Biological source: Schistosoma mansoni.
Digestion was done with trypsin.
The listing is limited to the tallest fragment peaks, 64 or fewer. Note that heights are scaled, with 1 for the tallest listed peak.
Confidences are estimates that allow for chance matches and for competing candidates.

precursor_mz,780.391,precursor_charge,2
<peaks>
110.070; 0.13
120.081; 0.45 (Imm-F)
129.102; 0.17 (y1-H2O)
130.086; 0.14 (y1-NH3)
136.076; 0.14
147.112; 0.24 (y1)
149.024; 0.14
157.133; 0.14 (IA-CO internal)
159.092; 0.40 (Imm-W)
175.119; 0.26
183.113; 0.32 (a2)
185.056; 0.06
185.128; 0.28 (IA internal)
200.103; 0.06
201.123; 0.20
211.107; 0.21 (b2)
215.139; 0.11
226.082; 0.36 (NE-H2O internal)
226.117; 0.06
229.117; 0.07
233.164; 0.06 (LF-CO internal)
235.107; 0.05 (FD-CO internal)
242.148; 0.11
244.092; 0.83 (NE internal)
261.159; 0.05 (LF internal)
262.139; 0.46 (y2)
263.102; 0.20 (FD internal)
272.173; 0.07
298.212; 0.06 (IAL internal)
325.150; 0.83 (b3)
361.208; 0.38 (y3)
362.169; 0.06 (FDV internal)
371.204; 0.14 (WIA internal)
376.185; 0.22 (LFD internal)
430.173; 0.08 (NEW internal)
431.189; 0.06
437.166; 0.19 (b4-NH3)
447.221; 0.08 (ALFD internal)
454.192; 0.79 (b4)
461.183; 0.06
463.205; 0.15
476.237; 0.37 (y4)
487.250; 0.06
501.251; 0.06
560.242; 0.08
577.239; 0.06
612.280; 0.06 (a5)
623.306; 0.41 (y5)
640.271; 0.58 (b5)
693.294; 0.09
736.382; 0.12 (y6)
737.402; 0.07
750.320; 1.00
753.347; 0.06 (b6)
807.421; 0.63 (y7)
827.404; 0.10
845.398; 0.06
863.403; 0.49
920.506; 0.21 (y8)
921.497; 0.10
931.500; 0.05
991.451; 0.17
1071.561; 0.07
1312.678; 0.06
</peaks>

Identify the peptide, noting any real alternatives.
[-17.0265]-QVNEWIALFDVDK, probability 99%

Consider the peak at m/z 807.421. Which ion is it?
That peak, m/z 807.421, is y7: the last 7 residues (ALFDVDK), charge 1+.

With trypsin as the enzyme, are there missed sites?
It has none.

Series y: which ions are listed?
y1, y2, y3, y4, y5, y6, y7 and y8.